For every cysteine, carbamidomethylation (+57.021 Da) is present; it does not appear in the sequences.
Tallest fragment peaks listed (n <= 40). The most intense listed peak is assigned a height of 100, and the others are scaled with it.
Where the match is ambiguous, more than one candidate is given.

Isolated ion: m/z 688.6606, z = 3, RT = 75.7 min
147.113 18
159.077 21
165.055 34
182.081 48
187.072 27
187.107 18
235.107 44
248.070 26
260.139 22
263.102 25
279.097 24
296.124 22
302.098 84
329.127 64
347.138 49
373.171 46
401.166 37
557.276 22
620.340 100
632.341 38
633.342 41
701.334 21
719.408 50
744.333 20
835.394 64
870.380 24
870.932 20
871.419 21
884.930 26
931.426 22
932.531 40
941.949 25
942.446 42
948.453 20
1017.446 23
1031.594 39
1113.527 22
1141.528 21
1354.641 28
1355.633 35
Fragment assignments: 182.081 y1; 296.124 y2; 948.453 y8; 187.072 b2; 302.098 b3; 401.166 b4; 870.380 b8; 1017.446 b9; 701.334 b12 2+; 835.394 b15 2+; 884.930 b16 2+; 941.949 b17 2+; 279.097 y2-NH3; 931.426 y8-NH3; 159.077 a2; 373.171 a4; 942.446 b17 2+ M+1
Hits:
1. GEDVKPDEFVERPGNVNY [0.99]
Mods: none
Error: +0.2 ppm
Explained intensity: 42%
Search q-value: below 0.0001
Organism: Nematostella vectensis
Precursor neutral mass: 2062.960 Da
Stretches of unproven order: G1-E2, K5-E8, E11-R12, P13-N15
Probable co-eluting peptide: CSVVNVVPVNYK (2+), giving 147.113 y1; 248.070 b2; 347.138 b3; 620.340 y5; 719.408 y6; 1031.594 y9

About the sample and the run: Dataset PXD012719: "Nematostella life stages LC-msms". Sample source (organism): Nematostella vectensis. Protease used: trypsin. The instrument was Q Exactive, and the fragmentation method was HCD.